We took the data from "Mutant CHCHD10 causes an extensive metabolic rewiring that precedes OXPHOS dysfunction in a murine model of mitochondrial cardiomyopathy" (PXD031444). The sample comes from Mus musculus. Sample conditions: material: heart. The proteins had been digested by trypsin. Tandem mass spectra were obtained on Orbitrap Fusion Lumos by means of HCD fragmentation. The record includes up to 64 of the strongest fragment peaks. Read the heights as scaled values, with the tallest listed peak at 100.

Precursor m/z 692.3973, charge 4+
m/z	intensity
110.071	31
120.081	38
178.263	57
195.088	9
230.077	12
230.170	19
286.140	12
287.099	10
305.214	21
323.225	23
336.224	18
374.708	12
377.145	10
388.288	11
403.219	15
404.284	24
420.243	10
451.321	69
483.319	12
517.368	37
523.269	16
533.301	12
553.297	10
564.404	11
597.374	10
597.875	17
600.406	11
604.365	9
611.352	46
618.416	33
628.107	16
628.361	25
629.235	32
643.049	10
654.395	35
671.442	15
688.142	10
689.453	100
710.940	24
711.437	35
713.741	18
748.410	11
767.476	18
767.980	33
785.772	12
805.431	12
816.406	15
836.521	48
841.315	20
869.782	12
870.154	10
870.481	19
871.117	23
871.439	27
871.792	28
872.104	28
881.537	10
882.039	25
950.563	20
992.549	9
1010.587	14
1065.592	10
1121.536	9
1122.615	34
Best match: (tmtpro)-DLK(tmtpro)LDNILLDAEGHC(cam)K(tmtpro)
Assignment confidence: near certain
Modifications: a TMTpro tag on the N-terminus, a TMTpro tag on K3, carbamidomethylation on C15 and a TMTpro tag on K16 | Elemental formula: C103[13C]21H207N25[15N]6O36S | Bonds covered: 11 of 15 | Measured neutral mass: 2765.560 Da
What each peak is:
y1: 451.321
y2: 611.352
y3: 748.410
y3(2+): 374.708
y4: 805.431
y4(2+): 403.219
b1: 420.243
b3(2+): 483.319
b5(2+): 597.374
b6(2+): 654.395
b7(2+): 710.940
b8(2+): 767.476
b10(2+): 881.537
prec-17(4+): 688.142
immonium H: 110.071
whole tag: 305.214
b7(2+) isotope: 711.437